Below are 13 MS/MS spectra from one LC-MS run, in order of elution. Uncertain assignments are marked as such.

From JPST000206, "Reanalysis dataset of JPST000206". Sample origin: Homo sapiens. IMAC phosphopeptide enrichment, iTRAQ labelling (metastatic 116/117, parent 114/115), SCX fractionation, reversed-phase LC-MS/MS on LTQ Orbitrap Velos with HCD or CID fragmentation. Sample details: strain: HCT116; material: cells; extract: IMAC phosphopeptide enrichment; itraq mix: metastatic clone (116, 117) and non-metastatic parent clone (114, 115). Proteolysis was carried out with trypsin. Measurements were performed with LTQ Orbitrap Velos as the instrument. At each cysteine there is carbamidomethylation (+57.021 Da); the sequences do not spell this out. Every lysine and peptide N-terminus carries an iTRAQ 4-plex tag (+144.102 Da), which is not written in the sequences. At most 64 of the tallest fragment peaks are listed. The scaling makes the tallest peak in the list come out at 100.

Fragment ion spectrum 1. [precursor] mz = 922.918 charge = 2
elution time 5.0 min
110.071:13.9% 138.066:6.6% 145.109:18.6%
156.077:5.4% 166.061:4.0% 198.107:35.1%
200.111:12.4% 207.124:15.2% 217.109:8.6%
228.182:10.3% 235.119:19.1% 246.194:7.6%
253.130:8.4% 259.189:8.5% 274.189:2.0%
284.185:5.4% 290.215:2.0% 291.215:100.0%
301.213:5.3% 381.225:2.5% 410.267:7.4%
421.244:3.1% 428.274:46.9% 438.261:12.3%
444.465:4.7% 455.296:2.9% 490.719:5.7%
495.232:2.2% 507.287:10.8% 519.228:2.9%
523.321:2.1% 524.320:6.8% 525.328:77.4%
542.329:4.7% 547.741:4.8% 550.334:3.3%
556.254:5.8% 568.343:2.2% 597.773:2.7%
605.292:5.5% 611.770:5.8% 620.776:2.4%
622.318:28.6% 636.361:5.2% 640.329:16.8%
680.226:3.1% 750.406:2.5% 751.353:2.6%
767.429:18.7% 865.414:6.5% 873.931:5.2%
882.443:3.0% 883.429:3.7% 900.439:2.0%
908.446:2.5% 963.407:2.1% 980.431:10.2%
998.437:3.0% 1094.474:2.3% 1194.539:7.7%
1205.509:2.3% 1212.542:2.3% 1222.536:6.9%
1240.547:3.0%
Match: RHS[+79.9663]DENDGGQPHK [secure]
Assigned peaks: [(110.071, "Imm-H"), (145.109, "tag ion"), (207.124, "int(PH-CO)"), (235.119, "int(PH)"), (274.189, "y1-NH3"), (291.215, "y1"), (301.213, "b1"), (410.267, "a2"), (421.244, "b2-NH3"), (428.274, "y2"), (438.261, "b2"), (490.719, "b7-H3PO4^2"), (507.287, "b3-H3PO4"), (519.228, "b8-H3PO4^2"), (525.328, "y3"), (547.741, "b9-H3PO4^2"), (611.770, "b10-H3PO4^2"), (620.776, "y10^2"), (622.318, "b4-H3PO4"), (636.361, "y4-NH3"), (750.406, "y6-NH3"), (751.353, "b5-H3PO4"), (767.429, "y6"), (865.414, "b6-H3PO4"), (873.931, "prec-H3PO4^2"), (882.443, "y7"), (963.407, "b6"), (980.431, "b7-H3PO4"), (1094.474, "b9-H3PO4"), (1222.536, "b10-H3PO4"), (1240.547, "y10")]

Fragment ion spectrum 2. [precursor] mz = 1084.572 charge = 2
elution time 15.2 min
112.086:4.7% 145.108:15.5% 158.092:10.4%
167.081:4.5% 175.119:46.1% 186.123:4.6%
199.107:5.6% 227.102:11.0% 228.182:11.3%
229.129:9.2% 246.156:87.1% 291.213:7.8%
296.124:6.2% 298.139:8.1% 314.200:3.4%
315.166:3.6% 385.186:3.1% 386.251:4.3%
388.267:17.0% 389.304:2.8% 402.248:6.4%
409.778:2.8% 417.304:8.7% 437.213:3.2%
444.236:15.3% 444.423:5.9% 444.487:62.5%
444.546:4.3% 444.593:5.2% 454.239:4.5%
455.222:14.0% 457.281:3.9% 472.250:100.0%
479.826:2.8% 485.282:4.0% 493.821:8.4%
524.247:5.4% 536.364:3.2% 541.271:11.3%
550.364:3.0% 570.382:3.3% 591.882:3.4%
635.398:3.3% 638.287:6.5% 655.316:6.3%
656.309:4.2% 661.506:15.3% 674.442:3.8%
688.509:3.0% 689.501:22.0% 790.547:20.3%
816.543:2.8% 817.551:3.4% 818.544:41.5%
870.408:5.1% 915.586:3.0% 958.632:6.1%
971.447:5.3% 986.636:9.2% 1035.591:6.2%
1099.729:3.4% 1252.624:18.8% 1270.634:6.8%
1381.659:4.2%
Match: KKEPAITSQNS[+79.9663]PEAR [probable]
Assigned peaks: [(112.086, "Imm-R-NH3"), (145.108, "tag ion"), (158.092, "y1-NH3"), (175.119, "y1"), (199.107, "int(EP-CO)"), (227.102, "int(EP)"), (229.129, "y2-NH3"), (246.156, "y2"), (298.139, "int(EPA)"), (402.248, "int(KE)"), (417.304, "b1"), (454.239, "y4-H2O"), (455.222, "y4-NH3"), (472.250, "y4"), (541.271, "y5-H3PO4"), (591.882, "b7-H2O^2"), (635.398, "b8-H2O^2"), (655.316, "y6-H3PO4"), (656.309, "y6-H3PO4+i"), (661.506, "a2"), (689.501, "b2"), (790.547, "a3"), (818.544, "b3"), (870.408, "y8-H3PO4"), (958.632, "a5"), (971.447, "y9-H3PO4"), (986.636, "b5"), (1035.591, "prec-H3PO4^2"), (1252.624, "y12-H3PO4"), (1381.659, "y13-H3PO4")]

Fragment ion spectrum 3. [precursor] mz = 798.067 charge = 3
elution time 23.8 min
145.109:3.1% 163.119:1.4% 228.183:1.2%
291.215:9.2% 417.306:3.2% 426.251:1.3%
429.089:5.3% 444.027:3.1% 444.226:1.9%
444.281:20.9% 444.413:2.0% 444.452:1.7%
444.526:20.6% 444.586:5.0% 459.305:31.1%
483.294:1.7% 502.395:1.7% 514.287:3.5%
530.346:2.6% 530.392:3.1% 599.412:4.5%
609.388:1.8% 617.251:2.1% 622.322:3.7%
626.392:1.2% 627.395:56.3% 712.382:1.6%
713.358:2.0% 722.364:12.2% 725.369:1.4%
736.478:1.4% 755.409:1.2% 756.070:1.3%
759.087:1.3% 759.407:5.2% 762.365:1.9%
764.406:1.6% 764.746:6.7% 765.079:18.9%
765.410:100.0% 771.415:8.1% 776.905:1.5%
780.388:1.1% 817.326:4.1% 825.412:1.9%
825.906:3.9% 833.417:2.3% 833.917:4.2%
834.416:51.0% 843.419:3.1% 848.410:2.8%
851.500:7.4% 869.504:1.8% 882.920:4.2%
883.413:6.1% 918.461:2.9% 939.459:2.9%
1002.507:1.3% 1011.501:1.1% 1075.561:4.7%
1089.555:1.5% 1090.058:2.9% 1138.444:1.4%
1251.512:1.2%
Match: KLS[+79.9663]HDAESEREDPAPAK [probable] or KLSHDAES[+79.9663]EREDPAPAK [outside chance]
Same sequence; the site is what is uncertain.
Assigned peaks for the leading candidate: [(145.109, "tag ion"), (291.215, "y1"), (417.306, "b1"), (426.251, "b5-H3PO4^2"), (459.305, "y3"), (502.395, "a2"), (514.287, "y8^2"), (530.346, "y4"), (530.392, "b2"), (599.412, "b3-H3PO4"), (622.322, "y10^2"), (627.395, "y5"), (712.382, "b10-H3PO4^2"), (713.358, "y12-H2O^2"), (722.364, "y12^2"), (736.478, "b4-H3PO4"), (765.410, "prec-H3PO4^3"), (776.905, "b11-H3PO4^2"), (848.410, "y14^2"), (851.500, "b5-H3PO4"), (883.413, "b12^2"), (918.461, "b14-H3PO4^2"), (939.459, "y16-H3PO4^2"), (1002.507, "b6-H2O")]

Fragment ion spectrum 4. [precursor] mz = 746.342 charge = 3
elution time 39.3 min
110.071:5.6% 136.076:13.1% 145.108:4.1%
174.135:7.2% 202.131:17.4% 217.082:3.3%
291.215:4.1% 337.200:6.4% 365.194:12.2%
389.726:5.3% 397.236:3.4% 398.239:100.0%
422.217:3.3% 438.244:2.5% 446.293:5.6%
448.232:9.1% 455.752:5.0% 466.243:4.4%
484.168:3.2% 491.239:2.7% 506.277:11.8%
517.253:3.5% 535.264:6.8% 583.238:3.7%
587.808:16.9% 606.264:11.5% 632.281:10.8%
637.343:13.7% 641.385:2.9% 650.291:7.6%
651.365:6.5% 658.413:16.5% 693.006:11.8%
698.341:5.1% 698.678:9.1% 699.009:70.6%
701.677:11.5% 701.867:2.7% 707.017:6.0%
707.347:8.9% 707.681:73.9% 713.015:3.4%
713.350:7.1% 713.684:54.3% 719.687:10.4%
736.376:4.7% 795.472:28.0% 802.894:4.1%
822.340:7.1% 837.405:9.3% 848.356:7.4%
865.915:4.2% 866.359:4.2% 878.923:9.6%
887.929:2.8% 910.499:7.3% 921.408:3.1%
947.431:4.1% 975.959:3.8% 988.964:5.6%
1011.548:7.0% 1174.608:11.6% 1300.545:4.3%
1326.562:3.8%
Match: GYTS[+79.9663]DSEVYTDHGRPGK [favoured] or GYTSDS[+79.9663]EVYTDHGRPGK [outside chance]
Same sequence; the site is what is uncertain.
Assigned peaks for the leading candidate: [(110.071, "Imm-H"), (136.076, "Imm-Y"), (145.108, "tag ion"), (174.135, "a1"), (202.131, "b1"), (217.082, "int(SE)"), (291.215, "y1"), (337.200, "a2"), (365.194, "b2"), (389.726, "y6-NH3^2"), (398.239, "y6^2"), (438.244, "a3"), (448.232, "b3-H2O"), (455.752, "y7^2"), (466.243, "b3"), (506.277, "y8^2"), (535.264, "b4-H3PO4"), (587.808, "y9^2"), (637.343, "y10^2"), (641.385, "y5-NH3"), (650.291, "b5-H3PO4"), (658.413, "y5"), (701.867, "y11^2"), (713.684, "prec-H3PO4^3"), (736.376, "y12-H2O^2"), (795.472, "y6"), (802.894, "y13^2"), (837.405, "y14-H3PO4^2"), (866.359, "b7-H3PO4"), (887.929, "y15-H3PO4^2"), (910.499, "y7"), (1011.548, "y8"), (1174.608, "y9")]

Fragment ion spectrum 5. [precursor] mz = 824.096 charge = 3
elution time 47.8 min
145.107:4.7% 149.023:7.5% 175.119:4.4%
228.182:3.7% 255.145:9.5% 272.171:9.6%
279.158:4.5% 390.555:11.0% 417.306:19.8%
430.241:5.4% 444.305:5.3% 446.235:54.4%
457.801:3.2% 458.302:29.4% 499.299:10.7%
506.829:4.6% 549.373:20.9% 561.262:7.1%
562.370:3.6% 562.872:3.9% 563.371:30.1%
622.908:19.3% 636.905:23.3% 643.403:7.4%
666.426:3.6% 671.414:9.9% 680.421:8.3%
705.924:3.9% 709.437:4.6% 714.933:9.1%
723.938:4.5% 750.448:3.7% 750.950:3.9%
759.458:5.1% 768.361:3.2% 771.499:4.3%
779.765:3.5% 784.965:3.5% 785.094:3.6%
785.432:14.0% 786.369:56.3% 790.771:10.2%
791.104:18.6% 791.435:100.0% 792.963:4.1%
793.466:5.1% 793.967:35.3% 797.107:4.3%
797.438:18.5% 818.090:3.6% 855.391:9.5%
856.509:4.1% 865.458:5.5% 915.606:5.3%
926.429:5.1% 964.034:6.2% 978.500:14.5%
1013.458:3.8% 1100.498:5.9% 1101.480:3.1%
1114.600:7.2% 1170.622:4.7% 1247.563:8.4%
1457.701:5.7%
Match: KPEKPLFSSAS[+79.9663]PQDSSPR [secure]
Assigned peaks: [(145.107, "tag ion"), (175.119, "y1"), (255.145, "y2-NH3"), (272.171, "y2"), (417.306, "b1"), (446.235, "y4"), (458.302, "b4^2"), (499.299, "int(PEK)"), (506.829, "b5^2"), (561.262, "y5"), (563.371, "b6^2"), (636.905, "b7^2"), (643.403, "b3"), (671.414, "b8-H2O^2"), (680.421, "b8^2"), (709.437, "int(PEKPL)"), (714.933, "b9-H2O^2"), (723.938, "b9^2"), (750.448, "b10-H2O^2"), (750.950, "b10-H2O^2+i"), (759.458, "b10^2"), (768.361, "y7-H2O"), (786.369, "y7"), (791.435, "prec-H3PO4^3"), (793.967, "b11-H3PO4^2"), (818.090, "prec-H2O^3"), (855.391, "y8-H3PO4"), (856.509, "int(PEKPLF)"), (865.458, "y15-H3PO4^2"), (915.606, "b4"), (926.429, "y9-H3PO4"), (964.034, "b14-H3PO4^2"), (978.500, "y17-H3PO4^2"), (1013.458, "y10-H3PO4"), (1100.498, "y11-H3PO4"), (1247.563, "y12-H3PO4"), (1457.701, "y14-H3PO4")]

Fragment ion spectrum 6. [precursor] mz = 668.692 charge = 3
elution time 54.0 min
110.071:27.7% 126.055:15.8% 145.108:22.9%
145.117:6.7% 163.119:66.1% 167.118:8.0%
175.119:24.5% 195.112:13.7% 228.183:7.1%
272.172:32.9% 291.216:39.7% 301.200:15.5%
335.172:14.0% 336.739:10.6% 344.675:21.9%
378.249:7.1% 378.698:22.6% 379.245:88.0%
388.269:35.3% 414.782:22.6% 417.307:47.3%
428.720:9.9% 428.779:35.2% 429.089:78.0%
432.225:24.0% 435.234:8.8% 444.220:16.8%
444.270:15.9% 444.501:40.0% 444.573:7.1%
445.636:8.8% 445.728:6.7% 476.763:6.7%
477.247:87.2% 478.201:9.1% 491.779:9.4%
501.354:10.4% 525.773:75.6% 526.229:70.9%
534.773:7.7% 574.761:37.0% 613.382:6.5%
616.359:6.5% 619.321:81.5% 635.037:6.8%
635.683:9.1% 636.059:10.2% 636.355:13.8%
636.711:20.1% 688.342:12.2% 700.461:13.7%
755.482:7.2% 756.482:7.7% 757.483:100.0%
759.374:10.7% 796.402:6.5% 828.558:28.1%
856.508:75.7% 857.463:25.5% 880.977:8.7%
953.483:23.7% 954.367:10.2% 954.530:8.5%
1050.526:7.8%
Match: KPSVGVPPPAS[+79.9663]PSYPR [secure]
Assigned peaks: [(145.108, "tag ion"), (167.118, "int(PP-CO)"), (175.119, "y1"), (195.112, "int(PP)"), (272.172, "y2"), (301.200, "b3^2"), (344.675, "y6-H3PO4^2"), (379.245, "b5^2"), (417.307, "b1"), (428.720, "y8-H3PO4^2"), (428.779, "b6^2"), (435.234, "y3"), (477.247, "y9-H3PO4^2"), (525.773, "y10-H3PO4^2"), (574.761, "y10^2"), (619.321, "y5"), (688.342, "y6-H3PO4"), (700.461, "b4"), (757.483, "b5"), (759.374, "y7-H3PO4"), (953.483, "y9-H3PO4")]

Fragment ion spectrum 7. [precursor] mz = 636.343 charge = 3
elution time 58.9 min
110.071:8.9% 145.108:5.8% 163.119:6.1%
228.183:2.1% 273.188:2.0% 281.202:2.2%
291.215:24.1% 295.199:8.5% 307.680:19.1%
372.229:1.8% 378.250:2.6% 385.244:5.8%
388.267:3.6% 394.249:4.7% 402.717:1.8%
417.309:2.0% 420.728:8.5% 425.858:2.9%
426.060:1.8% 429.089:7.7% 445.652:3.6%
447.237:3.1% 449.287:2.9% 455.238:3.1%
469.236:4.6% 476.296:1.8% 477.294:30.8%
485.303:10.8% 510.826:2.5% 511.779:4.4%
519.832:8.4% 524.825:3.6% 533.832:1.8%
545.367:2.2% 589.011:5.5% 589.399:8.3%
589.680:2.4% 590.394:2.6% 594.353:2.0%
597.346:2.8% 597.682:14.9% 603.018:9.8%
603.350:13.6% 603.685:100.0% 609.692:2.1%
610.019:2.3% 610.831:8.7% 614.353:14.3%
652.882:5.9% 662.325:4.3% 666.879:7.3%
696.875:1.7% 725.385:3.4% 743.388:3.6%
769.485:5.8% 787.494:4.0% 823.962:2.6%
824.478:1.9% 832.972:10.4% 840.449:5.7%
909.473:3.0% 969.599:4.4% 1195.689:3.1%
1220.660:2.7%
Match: KTAPTLS[+79.9663]PEHWK [secure]
Assigned peaks: [(110.071, "Imm-H"), (145.108, "tag ion"), (291.215, "y1"), (295.199, "b3^2"), (307.680, "y3^2"), (385.244, "b5-H2O^2"), (394.249, "b5^2"), (417.309, "b1"), (420.728, "y5^2"), (455.238, "y6-H3PO4^2"), (477.294, "y2"), (485.303, "b7-H3PO4^2"), (511.779, "y7-H3PO4^2"), (533.832, "b8-H3PO4^2"), (603.685, "prec-H3PO4^3"), (610.831, "y9-H3PO4^2"), (614.353, "y3"), (666.879, "b10-H3PO4^2"), (696.875, "y11-H3PO4^2"), (725.385, "y4-H2O"), (769.485, "b5-H2O"), (787.494, "b5"), (840.449, "y5"), (909.473, "y6-H3PO4"), (969.599, "b7-H3PO4"), (1195.689, "b9-H3PO4"), (1220.660, "y9-H3PO4")]

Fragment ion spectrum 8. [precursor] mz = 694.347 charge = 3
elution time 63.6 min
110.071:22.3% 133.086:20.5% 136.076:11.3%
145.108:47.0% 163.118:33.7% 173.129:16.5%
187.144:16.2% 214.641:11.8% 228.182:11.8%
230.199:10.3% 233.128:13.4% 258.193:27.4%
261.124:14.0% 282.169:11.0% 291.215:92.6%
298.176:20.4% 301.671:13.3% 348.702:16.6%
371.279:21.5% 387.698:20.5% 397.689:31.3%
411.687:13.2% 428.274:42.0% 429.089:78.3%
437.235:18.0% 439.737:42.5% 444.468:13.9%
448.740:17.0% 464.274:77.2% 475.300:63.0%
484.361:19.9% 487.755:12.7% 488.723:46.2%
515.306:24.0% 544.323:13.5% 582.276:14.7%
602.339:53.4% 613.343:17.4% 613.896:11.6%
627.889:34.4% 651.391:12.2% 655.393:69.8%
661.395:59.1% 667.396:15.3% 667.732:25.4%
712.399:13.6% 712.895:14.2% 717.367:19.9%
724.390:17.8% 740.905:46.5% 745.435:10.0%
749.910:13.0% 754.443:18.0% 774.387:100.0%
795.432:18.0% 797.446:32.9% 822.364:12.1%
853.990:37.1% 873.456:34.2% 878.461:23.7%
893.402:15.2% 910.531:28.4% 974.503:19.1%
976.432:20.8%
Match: HLS[+79.9663]PYATLTVGDSSHK [secure]
Assigned peaks: [(110.071, "Imm-H"), (136.076, "Imm-Y"), (145.108, "tag ion"), (214.641, "y2^2"), (233.128, "int(PY-CO)"), (261.124, "int(PY)"), (282.169, "b1"), (291.215, "y1"), (301.671, "y4^2"), (387.698, "y6^2"), (411.687, "b5^2"), (428.274, "y2"), (437.235, "y7^2"), (448.740, "b7-H3PO4^2"), (464.274, "b3-H3PO4"), (487.755, "y8^2"), (488.723, "b7-H2O^2"), (515.306, "y3"), (602.339, "y4"), (717.367, "y5"), (724.390, "b5-H3PO4"), (774.387, "y6"), (795.432, "b6-H3PO4"), (822.364, "b5"), (873.456, "y7"), (893.402, "b6"), (974.503, "y8")]

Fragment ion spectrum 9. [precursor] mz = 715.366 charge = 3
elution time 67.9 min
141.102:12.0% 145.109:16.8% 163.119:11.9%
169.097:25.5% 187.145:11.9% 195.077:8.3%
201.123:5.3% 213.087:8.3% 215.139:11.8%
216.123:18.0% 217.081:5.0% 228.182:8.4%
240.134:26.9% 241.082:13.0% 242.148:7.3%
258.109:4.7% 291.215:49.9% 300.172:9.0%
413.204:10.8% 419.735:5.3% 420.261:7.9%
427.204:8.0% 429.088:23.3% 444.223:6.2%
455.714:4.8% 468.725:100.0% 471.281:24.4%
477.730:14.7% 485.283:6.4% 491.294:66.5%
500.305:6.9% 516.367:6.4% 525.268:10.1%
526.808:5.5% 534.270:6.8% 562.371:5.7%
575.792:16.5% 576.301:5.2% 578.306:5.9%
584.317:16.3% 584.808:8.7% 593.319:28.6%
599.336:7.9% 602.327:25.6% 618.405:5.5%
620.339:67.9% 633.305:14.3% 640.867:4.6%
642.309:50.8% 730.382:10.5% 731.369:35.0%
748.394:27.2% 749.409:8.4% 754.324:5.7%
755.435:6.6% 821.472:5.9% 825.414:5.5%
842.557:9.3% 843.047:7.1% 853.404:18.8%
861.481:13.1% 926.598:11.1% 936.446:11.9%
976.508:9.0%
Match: RST[+79.9663]QGVTLTDLQEAEK [uncertain] or RS[+79.9663]TQGVTLTDLQEAEK [uncertain]
Same sequence; the site is what is uncertain.
Assigned peaks for the leading candidate: [(145.109, "tag ion"), (187.145, "int(TL-CO)"), (201.123, "int(VT)"), (215.139, "int(TL)"), (217.081, "int(TD)"), (242.148, "int(LQ)"), (258.109, "int(QE)"), (291.215, "y1"), (300.172, "b4-H3PO4^2"), (420.261, "y2"), (427.204, "b6^2"), (468.725, "b7-H2O^2"), (471.281, "b3-H3PO4"), (477.730, "b7^2"), (485.283, "b8-H3PO4^2"), (491.294, "y3"), (525.268, "b8-H2O^2"), (534.270, "b8^2"), (575.792, "b9-H2O^2"), (576.301, "b9-H2O^2+i"), (593.319, "b10-H3PO4^2"), (599.336, "b4-H3PO4"), (602.327, "y4-H2O"), (620.339, "y4"), (633.305, "b10-H2O^2"), (642.309, "b10^2"), (730.382, "y5-H2O"), (731.369, "y5-NH3"), (748.394, "y5"), (749.409, "y5+i"), (755.435, "b6-H3PO4"), (825.414, "a6"), (853.404, "b6"), (861.481, "y6"), (936.446, "b7-H2O"), (976.508, "y7")]

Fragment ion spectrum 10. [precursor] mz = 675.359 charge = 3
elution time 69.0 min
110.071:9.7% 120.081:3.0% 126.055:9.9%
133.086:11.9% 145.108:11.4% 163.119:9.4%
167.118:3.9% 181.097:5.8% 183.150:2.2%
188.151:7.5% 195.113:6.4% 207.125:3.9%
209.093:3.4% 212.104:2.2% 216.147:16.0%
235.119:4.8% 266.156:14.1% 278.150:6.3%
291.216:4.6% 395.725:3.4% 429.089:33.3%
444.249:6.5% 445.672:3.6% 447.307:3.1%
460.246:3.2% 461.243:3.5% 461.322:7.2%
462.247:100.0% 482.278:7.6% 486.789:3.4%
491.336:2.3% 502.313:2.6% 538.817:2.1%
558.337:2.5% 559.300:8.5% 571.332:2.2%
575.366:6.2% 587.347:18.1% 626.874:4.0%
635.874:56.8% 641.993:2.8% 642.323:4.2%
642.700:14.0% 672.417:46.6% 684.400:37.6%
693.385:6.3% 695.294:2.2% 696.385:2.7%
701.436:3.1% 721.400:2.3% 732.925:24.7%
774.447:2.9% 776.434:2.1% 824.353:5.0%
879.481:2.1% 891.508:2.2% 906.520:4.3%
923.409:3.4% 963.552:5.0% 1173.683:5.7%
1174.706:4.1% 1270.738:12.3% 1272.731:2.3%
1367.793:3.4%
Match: AYT[+79.9663]PPPPLGPHPNLGK [secure]
Assigned peaks: [(110.071, "Imm-H"), (145.108, "tag ion"), (167.118, "int(PP-CO)"), (188.151, "a1"), (195.113, "int(PP)"), (207.125, "int(PH-CO)"), (212.104, "int(PN)"), (216.147, "b1"), (235.119, "int(PH)"), (291.216, "y1"), (461.322, "y3"), (462.247, "b3-H3PO4"), (482.278, "y8^2"), (538.817, "y9^2"), (558.337, "y4-NH3"), (559.300, "b4-H3PO4"), (575.366, "y4"), (587.347, "y10^2"), (635.874, "y11^2"), (642.700, "prec-H3PO4^3"), (672.417, "y5"), (684.400, "y12^2"), (732.925, "y13^2"), (774.447, "y14-H3PO4^2"), (906.520, "y7"), (963.552, "y8"), (1173.683, "y10"), (1174.706, "y10+i"), (1270.738, "y11"), (1367.793, "y12")]

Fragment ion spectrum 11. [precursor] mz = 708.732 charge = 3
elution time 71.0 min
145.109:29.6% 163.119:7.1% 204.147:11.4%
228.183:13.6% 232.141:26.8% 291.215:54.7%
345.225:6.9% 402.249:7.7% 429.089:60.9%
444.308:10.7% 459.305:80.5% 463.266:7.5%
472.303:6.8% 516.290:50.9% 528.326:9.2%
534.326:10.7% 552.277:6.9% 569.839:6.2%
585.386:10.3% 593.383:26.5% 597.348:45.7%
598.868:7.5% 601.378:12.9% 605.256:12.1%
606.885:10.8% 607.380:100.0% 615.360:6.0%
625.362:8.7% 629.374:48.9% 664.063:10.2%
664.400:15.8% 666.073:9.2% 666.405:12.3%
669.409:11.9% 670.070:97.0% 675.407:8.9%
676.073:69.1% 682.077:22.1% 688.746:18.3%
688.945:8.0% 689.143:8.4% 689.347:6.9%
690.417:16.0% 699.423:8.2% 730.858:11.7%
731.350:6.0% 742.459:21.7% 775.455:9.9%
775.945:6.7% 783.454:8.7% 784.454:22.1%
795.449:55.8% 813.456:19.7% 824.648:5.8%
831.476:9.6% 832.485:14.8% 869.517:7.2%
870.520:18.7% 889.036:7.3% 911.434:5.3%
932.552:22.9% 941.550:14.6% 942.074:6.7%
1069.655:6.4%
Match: SLGNILQAKPTSS[+79.9663]PAK [probable] or SLGNILQAKPTS[+79.9663]SPAK [outside chance]
Same sequence; the site is what is uncertain.
Assigned peaks for the leading candidate: [(145.109, "tag ion"), (204.147, "a1"), (232.141, "b1"), (291.215, "y1"), (345.225, "b2"), (402.249, "b3"), (459.305, "y3"), (472.303, "int(QAK)"), (516.290, "b4"), (528.326, "y4-H3PO4"), (585.386, "int(LQAK)"), (598.868, "b9-NH3^2"), (601.378, "a5"), (607.380, "b9^2"), (615.360, "y5-H3PO4"), (629.374, "b5"), (676.073, "prec-H3PO4^3"), (699.423, "y11-H3PO4^2"), (742.459, "b6"), (784.454, "b13-H3PO4^2"), (813.456, "y7-H3PO4"), (870.520, "b7"), (911.434, "y7"), (941.550, "b8")]

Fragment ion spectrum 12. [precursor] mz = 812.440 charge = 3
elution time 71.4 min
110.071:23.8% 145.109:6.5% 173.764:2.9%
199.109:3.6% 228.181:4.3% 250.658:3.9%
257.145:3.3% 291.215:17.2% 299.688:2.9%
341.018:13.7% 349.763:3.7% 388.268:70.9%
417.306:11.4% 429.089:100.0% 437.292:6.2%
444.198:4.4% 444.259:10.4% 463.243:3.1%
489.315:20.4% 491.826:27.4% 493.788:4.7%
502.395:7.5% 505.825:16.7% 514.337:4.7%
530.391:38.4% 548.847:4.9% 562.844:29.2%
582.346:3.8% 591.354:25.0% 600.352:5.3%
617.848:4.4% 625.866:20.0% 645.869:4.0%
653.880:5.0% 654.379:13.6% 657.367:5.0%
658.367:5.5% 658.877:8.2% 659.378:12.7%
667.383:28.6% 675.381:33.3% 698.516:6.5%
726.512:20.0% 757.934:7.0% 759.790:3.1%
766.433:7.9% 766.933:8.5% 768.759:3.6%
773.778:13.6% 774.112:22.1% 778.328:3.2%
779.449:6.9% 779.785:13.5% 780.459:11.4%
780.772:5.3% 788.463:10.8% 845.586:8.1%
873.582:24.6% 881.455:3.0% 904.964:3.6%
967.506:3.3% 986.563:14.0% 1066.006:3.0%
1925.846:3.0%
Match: KIPVFHNGS[+79.9663]TPTLGETPK [favoured] or KIPVFHNGST[+79.9663]PTLGETPK [outside chance]
Same sequence; the site is what is uncertain.
Assigned peaks for the leading candidate: [(110.071, "Imm-H"), (145.109, "tag ion"), (199.109, "int(TP)"), (291.215, "y1"), (388.268, "y2"), (417.306, "b1"), (437.292, "b5^2"), (489.315, "y3"), (493.788, "y8^2"), (502.395, "a2"), (505.825, "b6^2"), (530.391, "b2"), (562.844, "b7^2"), (582.346, "b8-H2O^2"), (591.354, "b8^2"), (600.352, "y4-H2O"), (625.866, "b9-H3PO4^2"), (657.367, "y5-H2O"), (675.381, "y5"), (698.516, "a4"), (726.512, "b4"), (779.785, "prec-H3PO4^3"), (788.463, "y6"), (845.586, "a5"), (873.582, "b5"), (986.563, "y8")]

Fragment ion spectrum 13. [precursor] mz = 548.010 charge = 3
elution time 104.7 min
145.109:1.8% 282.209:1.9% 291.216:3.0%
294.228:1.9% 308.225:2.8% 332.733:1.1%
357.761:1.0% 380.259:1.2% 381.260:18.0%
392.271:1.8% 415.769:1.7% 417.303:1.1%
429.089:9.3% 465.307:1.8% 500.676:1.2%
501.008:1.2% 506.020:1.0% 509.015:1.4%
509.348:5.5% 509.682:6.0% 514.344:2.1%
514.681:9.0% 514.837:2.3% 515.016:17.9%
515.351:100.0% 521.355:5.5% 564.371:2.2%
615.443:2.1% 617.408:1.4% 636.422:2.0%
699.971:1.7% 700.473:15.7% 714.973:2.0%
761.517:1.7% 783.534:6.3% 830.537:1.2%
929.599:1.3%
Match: KVVVS[+79.9663]PTKK [secure]
Assigned peaks: [(145.109, "tag ion"), (282.209, "y2^2"), (291.216, "y1"), (308.225, "b3^2"), (332.733, "y3^2"), (357.761, "b4^2"), (381.260, "y4^2"), (392.271, "b5-H3PO4^2"), (415.769, "y5-H3PO4^2"), (417.303, "b1"), (465.307, "y6-H3PO4^2"), (514.837, "y7-H3PO4^2"), (515.351, "prec-H3PO4^3"), (564.371, "y8-H3PO4^2"), (615.443, "b3"), (761.517, "y4"), (783.534, "b5-H3PO4"), (830.537, "y5-H3PO4"), (929.599, "y6-H3PO4")]